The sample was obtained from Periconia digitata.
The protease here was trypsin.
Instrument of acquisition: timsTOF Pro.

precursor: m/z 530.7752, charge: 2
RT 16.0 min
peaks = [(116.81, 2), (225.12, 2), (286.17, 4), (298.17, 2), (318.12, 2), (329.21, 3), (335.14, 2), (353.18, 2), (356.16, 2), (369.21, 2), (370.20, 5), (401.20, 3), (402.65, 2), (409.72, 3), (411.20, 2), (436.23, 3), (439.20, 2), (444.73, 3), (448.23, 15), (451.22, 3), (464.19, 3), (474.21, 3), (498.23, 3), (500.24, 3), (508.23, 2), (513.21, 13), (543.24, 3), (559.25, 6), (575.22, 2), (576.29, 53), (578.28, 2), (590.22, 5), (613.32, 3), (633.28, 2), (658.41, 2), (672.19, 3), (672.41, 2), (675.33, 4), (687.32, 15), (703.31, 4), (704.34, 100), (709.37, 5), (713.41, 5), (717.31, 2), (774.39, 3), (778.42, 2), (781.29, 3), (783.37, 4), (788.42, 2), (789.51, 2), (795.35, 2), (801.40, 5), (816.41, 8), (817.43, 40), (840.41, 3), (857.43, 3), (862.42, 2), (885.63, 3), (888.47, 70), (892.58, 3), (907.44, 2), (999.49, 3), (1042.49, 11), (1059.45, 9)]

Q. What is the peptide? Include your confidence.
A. ATALQQLC[Carbamidomethyl]R (99%)

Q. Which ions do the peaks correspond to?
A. y2 335.14; y3 448.23; y4 576.29; y5 704.34; y6 817.43; y7 888.47; y7^2+ 444.73; b6 613.32; y2-NH3 318.12; y4-NH3 559.25; y5-NH3 687.32

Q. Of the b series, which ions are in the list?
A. b6.